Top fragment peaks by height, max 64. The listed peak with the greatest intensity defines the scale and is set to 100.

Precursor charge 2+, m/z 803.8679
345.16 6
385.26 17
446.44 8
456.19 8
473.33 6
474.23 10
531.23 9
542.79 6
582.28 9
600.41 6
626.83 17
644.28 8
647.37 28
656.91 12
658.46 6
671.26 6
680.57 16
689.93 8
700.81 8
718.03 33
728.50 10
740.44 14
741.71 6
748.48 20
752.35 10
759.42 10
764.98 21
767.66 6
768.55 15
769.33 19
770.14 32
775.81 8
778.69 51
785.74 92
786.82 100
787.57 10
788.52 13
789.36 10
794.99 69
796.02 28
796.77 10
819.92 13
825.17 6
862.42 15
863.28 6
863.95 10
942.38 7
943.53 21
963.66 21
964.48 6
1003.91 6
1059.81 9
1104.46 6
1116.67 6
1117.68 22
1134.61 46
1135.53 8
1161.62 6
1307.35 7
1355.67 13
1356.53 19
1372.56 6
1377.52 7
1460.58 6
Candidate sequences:
#1 QTDGAGNTNTSNDIAK	0.99
Formula: C62H103N21O29
Calculated mass: 1605.7231 Da
Intensity explained: 32%
Backbone bonds with an ion: 7 of 15
Residues the ladder does not order: Q1-D3, G4-A5, G6-N7, S11-N12, D13-K16
Peak annotations:
ion	m/z
y4+	446.44
y6+ +SN	647.37
y7+ +T	748.48
y8+ +N	862.42
y9+ +T	963.66
y11+ +GN	1134.61
b3+ +QTD	345.16
b5+ +GA	473.33
b7+ +GN	644.28
b12+	1161.62
y11-H2O+	1116.67
y14-H2O++	680.57
b4-NH3+	385.26
b5-NH3+	456.19
b10-H2O+	942.38
b10-NH3+	943.53
b14-NH3+	1372.56
parent-H2O++	794.99
y8+ isotope	863.28
y9+ isotope	964.48
y11+ isotope	1135.53

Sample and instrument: Organisms in this study: Bathymodiolus thermophilus and Bathymodiolus azoricus. Sample details: material: gill tissue. Proteins were subjected to digestion with trypsin. Fragment m/z values are accurate only to about 0.5.